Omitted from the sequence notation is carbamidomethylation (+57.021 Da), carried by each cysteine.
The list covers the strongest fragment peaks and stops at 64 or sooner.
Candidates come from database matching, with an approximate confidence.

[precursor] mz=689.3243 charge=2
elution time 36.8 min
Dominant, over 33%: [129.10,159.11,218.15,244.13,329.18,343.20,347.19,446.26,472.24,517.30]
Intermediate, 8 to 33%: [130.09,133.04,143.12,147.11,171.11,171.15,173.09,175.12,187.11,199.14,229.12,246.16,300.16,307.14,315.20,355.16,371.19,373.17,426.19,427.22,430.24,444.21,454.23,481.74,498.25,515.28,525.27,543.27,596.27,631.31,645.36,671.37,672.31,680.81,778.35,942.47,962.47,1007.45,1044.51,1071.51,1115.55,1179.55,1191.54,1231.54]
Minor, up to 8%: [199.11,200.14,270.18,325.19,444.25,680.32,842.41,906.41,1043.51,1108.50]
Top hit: SVNDLRQEECK
Estimated probability: 99%
Close rivals: none
Monoisotopic mass: 1376.6354 Da; Precursor mass error: -1.0 ppm; Cleavages seen: 5 of 10; Precursor neutral mass: 1376.634 Da; Order not shown by the fragments: S1-V2, N3-D4, L5-E8
Peak labels: 129.10 = y(1)-H2O+ | 130.09 = y(1)-NH3+ | 133.04 = C(cam) immonium | 147.11 = y(1)+ | 159.11 = a(2)+ | 187.11 = b(2)+ | 307.14 = y(2)+ | 481.74 = y(7)++ | 596.27 = y(9)++ | 680.32 = precursor-H2O++ | 680.81 = precursor-NH3++ | 942.47 = b(8)+ | 962.47 = y(7)+ | 1043.51 = a(9)+ | 1071.51 = b(9)+ | 1191.54 = y(9)+ | 1231.54 = b(10)+

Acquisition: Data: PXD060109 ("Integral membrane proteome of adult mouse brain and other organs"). Species: Mus musculus. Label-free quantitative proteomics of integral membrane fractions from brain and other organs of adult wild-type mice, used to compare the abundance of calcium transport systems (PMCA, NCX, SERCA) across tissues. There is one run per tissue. The digest was prepared with trypsin.